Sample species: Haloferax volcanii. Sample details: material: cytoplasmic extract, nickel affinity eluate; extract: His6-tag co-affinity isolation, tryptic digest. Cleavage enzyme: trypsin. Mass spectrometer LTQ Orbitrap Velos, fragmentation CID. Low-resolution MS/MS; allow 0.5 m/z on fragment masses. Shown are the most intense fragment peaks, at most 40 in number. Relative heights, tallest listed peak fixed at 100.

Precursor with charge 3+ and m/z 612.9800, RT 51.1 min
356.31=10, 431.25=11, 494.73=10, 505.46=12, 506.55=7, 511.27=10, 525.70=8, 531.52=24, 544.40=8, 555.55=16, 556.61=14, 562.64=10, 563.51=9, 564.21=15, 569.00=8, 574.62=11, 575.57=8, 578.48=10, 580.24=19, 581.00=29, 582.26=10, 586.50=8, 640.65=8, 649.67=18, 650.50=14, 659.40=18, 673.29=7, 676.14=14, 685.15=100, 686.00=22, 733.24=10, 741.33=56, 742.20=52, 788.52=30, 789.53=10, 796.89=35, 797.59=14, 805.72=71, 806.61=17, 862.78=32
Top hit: INQLAADHSVEDLQQR (near certain)
Elemental formula: C76H125N25O28
Calculated monoisotopic mass: 1835.9126 Da
Precursor mass error: +3.0 ppm
Explained intensity: 48%
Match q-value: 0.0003
Protein match: Sugar-specific transcriptional regulator TrmB (JK351_19115, A0A8T5CIX9)
Protein's organism: Haloferax volcanii
Explained peaks: [(431.25, "y3"), (544.40, "y4"), (659.40, "y5"), (788.52, "y6"), (649.67, "y11++"), (685.15, "y12++"), (741.33, "y13++"), (805.72, "y14++"), (862.78, "y15++"), (356.31, "b3"), (525.70, "b10++"), (640.65, "y11-H2O++"), (789.53, "y6 isotope")]